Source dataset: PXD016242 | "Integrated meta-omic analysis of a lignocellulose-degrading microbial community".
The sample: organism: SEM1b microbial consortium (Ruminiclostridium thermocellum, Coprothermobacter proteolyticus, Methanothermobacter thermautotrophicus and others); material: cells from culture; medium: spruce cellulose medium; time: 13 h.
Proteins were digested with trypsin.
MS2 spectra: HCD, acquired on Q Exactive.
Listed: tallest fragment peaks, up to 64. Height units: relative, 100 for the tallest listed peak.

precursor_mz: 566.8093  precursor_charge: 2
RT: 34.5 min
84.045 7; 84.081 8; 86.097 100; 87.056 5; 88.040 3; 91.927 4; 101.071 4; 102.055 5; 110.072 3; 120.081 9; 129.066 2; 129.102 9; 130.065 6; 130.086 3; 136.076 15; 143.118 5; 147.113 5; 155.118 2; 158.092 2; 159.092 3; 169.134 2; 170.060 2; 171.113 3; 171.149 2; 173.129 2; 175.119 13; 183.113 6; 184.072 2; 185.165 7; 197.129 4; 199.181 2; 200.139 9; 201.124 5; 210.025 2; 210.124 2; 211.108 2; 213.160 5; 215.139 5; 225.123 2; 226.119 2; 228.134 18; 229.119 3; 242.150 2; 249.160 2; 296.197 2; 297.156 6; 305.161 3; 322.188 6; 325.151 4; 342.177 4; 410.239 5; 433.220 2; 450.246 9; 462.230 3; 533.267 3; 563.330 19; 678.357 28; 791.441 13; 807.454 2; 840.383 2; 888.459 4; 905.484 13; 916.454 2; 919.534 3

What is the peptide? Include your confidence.
GGLNLDIQFR (firm, 99%)

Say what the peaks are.
imm(Q-NH3) at 84.045; imm(L/I) at 86.097; a2 at 87.056; imm(D) at 88.040; imm(Q) at 101.071; imm(F) at 120.081; int. GL-CO at 143.118; y1-NH3 at 158.092; int. GL at 171.113; y1 at 175.119; a3 at 200.139; int. LD-CO at 201.124; b3-H2O at 210.124; b3 at 228.134; int. LD at 229.119; int. IQ at 242.150; y2-NH3 at 305.161; y2 at 322.188; b4-NH3 at 325.151; b4 at 342.177; y3-NH3 at 433.220; y3 at 450.246; y4 at 563.330; y5 at 678.357; y6 at 791.441; y7-NH3 at 888.459; y7 at 905.484

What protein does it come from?
Protein-export membrane protein SecF (secF, A3DDV8, Acetivibrio thermocellus), residues 32 to 41.

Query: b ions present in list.
b3 and b4.